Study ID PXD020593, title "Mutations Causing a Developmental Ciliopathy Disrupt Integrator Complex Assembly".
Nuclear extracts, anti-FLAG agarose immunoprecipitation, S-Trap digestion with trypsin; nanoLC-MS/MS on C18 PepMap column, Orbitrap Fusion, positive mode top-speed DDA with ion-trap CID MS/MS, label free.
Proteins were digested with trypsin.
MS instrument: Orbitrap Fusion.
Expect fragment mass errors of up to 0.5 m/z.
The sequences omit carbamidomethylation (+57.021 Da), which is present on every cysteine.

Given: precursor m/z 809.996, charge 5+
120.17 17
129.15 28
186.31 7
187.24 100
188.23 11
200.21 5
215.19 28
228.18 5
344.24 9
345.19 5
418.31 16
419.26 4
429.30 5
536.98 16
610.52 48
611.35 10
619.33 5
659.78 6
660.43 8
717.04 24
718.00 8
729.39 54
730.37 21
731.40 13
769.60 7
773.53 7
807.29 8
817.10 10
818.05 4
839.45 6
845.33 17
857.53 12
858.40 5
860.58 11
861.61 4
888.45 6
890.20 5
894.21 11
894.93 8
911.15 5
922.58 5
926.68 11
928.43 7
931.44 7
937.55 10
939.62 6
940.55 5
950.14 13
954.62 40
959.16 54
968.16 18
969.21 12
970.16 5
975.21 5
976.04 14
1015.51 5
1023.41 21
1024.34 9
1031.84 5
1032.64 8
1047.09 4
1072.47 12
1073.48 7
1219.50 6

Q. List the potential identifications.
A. TIEFEKCDVDEFNLDKQGGTSSLNVFGSAKPVDTAAR - 0.99

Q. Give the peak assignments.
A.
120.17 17 imm F
129.15 28 ?
186.31 7 ?
187.24 100 a(2)
188.23 11 ?
200.21 5 ?
215.19 28 b(2)
228.18 5 y(2)-H2O
344.24 9 b(3)
345.19 5 ?
418.31 16 y(4)
419.26 4 y(4) 13C
429.30 5 y(8)++
536.98 16 y(11)++
610.52 48 y(12)++
611.35 10 ?
619.33 5 b(10)++
659.78 6 y(13)++
660.43 8 ?
717.04 24 y(14)++
718.00 8 ?
729.39 54 y(7)
730.37 21 ?
731.40 13 ?
769.60 7 ?
773.53 7 y(15)++
807.29 8 y(24)+++
817.10 10 y(16)++
818.05 4 ?
839.45 6 y(8)-H2O
845.33 17 y(25)+++
857.53 12 y(8)
858.40 5 y(8) 13C
860.58 11 y(17)++
861.61 4 ?
888.45 6 ?
890.20 5 ?
894.21 11 y(26)+++
894.93 8 ?
911.15 5 y(18)++
922.58 5 ?
926.68 11 ?
928.43 7 ?
931.44 7 ?
937.55 10 ?
939.62 6 y(19)++
940.55 5 ?
950.14 13 ?
954.62 40 ?
959.16 54 y(20)-H2O++
968.16 18 y(20)++
969.21 12 ?
970.16 5 ?
975.21 5 ?
976.04 14 ?
1015.51 5 y(10)
1023.41 21 b(8)
1024.34 9 b(8) 13C
1031.84 5 ?
1032.64 8 ?
1047.09 4 ?
1072.47 12 y(11)
1073.48 7 y(11) 13C
1219.50 6 b(10)-H2O

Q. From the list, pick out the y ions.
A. y4, y7, y8, y10, y11, y12, y13, y14, y15, y16, y17, y18, y19, y20, y24, y25 and y26.

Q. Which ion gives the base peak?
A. That's a(2) at m/z 187.24, in other words the first 2 residues (TI), charge 1+, minus CO.

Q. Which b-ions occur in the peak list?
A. b2, b3, b8 and b10.

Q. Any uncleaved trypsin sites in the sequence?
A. 2; cleavage was missed after K6 and K16.